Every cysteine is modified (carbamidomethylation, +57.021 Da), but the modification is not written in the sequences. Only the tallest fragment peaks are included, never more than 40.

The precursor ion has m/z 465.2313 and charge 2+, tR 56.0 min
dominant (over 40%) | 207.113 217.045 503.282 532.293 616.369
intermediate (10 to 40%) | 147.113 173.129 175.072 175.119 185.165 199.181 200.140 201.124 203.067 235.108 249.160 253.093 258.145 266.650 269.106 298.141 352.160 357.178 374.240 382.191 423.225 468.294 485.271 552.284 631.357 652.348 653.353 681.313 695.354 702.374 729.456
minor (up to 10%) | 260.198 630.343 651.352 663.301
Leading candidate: SFYPM(+15.99)LR [0.90]
Cleavages seen: 3 of 6
Residues the ladder does not order: S1-F2, P4-L6
Labelled peaks:
175.119,y1
532.293,y4
266.650,y4 2+
695.354,y5
235.108,b2
468.294,y4-CH4SO
631.357,y5-CH4SO
207.113,a2

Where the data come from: The biological source of the sample is Bos taurus. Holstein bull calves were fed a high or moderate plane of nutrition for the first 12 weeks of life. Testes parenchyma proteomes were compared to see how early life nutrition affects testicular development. The sample: material: testes parenchyma. The digest was prepared with trypsin. The spectra come from Q Exactive, and fragmentation was by HCD.